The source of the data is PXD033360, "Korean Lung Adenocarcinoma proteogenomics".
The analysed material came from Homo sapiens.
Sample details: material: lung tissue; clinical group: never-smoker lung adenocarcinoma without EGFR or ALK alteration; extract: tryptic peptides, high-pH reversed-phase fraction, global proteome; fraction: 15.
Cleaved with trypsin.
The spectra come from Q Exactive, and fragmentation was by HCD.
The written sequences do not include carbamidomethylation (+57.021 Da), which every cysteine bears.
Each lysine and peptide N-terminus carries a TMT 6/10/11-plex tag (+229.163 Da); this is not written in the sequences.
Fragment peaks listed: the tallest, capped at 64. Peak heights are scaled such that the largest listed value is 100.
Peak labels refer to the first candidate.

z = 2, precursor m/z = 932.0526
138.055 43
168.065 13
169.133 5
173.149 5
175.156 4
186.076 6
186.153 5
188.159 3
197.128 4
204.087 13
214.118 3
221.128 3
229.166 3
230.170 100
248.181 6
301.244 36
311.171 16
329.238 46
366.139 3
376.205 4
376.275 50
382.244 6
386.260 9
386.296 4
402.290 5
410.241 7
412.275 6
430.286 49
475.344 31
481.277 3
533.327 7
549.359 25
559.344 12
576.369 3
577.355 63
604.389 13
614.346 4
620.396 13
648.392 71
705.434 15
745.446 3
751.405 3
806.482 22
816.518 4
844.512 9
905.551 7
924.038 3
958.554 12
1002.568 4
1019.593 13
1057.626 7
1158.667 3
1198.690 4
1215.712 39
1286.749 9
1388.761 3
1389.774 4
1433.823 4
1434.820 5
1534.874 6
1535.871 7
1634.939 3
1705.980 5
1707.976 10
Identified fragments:
376.275	y1
475.344	y2
604.389	y3
705.434	y4
806.482	y5
905.551	y6
1019.593	y7
1215.712	y9
1286.749	y10
1433.823	y11
1534.874	y12
329.238	b1
430.286	b2
577.355	b3
648.392	b4
745.446	b5
844.512	b6
958.554	b7
1057.626	b8
1158.667	b9
1388.761	b11
1002.568	y7-NH3
1198.690	y9-NH3
412.275	b2-H2O
559.344	b3-H2O
301.244	a1
402.290	a2
549.359	a3
620.396	a4
816.518	a6
169.133	internal-PV-CO
197.128	internal-PV
214.118	internal-VN
311.171	internal-PVN
410.241	internal-PVNV
230.170	intact tag
1389.774	b11 iso1
1434.820	y11 iso1
1535.871	y12 iso1
Best candidate: VTFAPVNVTTEVK
Certainty: almost certain, 99%
Chemical formula: C80[13C]8H145N17[15N]2O24; Calculated mass: 1862.0919 Da; Bonds covered: 12 of 12; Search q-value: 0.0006; Precursor neutral mass: 1862.091 Da; Termini: one end was not made by the enzyme; Residues the ladder does not order: none